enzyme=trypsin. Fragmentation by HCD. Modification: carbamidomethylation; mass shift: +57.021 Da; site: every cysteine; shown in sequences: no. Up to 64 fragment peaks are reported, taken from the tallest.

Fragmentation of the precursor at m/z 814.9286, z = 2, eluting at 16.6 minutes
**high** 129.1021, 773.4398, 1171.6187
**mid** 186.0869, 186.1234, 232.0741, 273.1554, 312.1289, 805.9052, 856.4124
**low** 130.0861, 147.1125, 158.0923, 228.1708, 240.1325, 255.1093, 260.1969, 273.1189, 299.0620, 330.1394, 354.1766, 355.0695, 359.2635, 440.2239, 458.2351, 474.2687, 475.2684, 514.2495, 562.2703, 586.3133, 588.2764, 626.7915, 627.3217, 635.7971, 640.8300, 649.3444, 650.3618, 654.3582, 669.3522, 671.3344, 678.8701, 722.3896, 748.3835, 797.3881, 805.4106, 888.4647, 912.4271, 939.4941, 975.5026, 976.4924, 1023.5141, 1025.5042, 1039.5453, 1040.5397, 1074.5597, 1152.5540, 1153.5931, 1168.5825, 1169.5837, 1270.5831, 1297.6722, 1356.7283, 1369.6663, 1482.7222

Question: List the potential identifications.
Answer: NASGKPVSDPSTEVLK
How sure: very high

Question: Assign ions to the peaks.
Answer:
1171.6187  y11
773.4398  y7
129.1021  y1-H2O
186.0869  b2
273.1554  int. SGK
186.1234  int. GK
856.4124  b9
312.1289  b4-H2O
975.5026  y9
722.3896  y14²⁺
147.1125  y1
458.2351  b5
260.1969  y2
330.1394  b4
273.1189  b3
158.0923  a2
1369.6663  b14
359.2635  y3
626.7915  b13-H2O²⁺
1270.5831  b13
255.1093  b3-H2O
650.3618  y12²⁺
1153.5931  y11-H2O
635.7971  b13²⁺
586.3133  y11²⁺
1356.7283  y13
1074.5597  y10
440.2239  b5-H2O
514.2495  int. PSTEV
888.4647  y8
130.0861  y1-NH3
654.3582  b7
562.2703  b12-H2O²⁺
678.8701  y13²⁺
1482.7222  b15

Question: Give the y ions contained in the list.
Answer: y1, y2, y3, y7, y8, y9, y10, y11, y12, y13 and y14.